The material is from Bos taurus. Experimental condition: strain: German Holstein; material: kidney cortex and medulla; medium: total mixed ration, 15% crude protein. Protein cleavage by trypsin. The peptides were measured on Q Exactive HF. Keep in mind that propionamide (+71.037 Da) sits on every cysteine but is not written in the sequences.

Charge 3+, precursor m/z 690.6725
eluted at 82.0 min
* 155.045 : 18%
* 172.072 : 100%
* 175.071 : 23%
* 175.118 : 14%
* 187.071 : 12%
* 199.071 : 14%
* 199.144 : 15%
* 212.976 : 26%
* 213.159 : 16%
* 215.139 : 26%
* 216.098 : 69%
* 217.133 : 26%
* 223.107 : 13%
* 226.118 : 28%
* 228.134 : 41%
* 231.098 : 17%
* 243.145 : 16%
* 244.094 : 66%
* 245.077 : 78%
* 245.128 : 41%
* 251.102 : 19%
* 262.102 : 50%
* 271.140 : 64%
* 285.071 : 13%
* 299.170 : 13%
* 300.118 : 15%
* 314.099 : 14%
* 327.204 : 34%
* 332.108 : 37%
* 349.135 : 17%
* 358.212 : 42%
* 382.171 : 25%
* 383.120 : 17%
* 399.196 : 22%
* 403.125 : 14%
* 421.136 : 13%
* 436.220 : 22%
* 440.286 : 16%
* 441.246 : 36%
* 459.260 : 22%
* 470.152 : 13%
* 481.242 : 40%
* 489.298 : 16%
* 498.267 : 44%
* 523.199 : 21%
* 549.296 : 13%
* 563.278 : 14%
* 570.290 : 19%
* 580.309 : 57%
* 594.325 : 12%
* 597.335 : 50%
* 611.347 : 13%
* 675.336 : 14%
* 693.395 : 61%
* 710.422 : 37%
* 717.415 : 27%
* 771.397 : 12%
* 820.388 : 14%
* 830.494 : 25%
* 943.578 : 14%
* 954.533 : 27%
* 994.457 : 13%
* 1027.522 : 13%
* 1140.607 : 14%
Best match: GNVQVVIPFLTESYSSSQD (near certain)
Elemental formula: C91H140N22O33 | Calculated mass: 2068.9953 Da | Matched intensity: 74% | Bonds covered: 10 of 18 | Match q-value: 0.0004 | Precursor neutral mass: 2068.996 Da
Ions assigned:
  262.102 y2
  349.135 y3
  523.199 y5
  172.072 b2
  271.140 b3
  399.196 b4
  498.267 b5
  597.335 b6
  710.422 b7
  954.533 b9
  244.094 y2-18
  245.077 y2-17
  332.108 y3-17
  155.045 b2-17
  382.171 b4-17
  481.242 b5-17
  580.309 b6-17
  693.395 b7-17
  243.145 a3
  175.071 SS internal
  199.144 VV internal
  213.159 VI internal
  215.139 LT internal
  216.098 SQ internal
  217.133 PF-28 internal
  223.107 SY-28 internal
  228.134 VQ internal
  231.098 TE internal
  245.128 PF internal
  251.102 SY internal
  327.204 VQV internal
  358.212 IPF internal
  440.286 QVVI internal
  441.246 NVQV internal
  459.260 PFLT internal
  675.336 PFLTES internal